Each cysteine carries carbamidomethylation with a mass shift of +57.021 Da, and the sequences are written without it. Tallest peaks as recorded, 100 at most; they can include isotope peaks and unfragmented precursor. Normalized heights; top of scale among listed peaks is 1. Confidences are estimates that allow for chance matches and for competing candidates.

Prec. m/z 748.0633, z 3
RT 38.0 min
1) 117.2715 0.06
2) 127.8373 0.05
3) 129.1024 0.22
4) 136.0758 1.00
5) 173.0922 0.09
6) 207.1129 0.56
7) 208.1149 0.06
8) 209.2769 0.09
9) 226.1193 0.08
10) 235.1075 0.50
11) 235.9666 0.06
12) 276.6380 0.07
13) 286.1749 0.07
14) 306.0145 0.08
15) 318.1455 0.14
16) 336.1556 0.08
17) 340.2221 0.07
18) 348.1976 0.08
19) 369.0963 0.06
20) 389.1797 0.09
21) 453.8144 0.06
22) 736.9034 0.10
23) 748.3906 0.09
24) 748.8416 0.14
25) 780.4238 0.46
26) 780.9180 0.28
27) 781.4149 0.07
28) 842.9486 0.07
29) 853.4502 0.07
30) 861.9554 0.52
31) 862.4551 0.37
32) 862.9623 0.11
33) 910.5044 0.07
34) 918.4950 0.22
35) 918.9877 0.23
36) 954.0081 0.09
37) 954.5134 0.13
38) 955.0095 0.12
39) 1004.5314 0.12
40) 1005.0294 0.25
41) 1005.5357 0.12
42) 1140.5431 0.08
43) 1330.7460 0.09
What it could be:
- YATALYSAASKQNKLEQVEK [probable, 90%]
Modified residues: none
Molecular formula: C99H160N26O33
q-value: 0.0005
Measured neutral mass: 2241.168 Da
Order not fixed by the main ion series: Y1-A2, S10-K20
Peak annotations: {"1330.7460": "y11", "736.9034": "y13++", "780.4238": "y14++", "861.9554": "y15++", "918.4950": "y16++", "954.0081": "y17++", "1004.5314": "y18++", "235.1075": "b2", "336.1556": "b3", "129.1024": "y1-H2O", "853.4502": "y15-NH3++", "318.1455": "b3-H2O", "389.1797": "b4-H2O", "207.1129": "a2", "173.0922": "int AT", "286.1749": "int TAL", "136.0758": "imm. Y", "208.1149": "a2 isotope", "862.4551": "y15++ isotope", "862.9623": "y15++ 2nd isotope", "954.5134": "y17++ isotope", "955.0095": "y17++ 2nd isotope", "1005.0294": "y18++ isotope", "1005.5357": "y18++ 2nd isotope"}

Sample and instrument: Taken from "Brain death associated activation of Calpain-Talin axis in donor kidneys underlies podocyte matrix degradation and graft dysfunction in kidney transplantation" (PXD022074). Sample organism: Homo sapiens. Conditions of this sample: run type: fraction series; material: kidney cortex biopsy, pooled; fraction: gel slice 20. The protease here was trypsin. These spectra were measured on Q Exactive HF.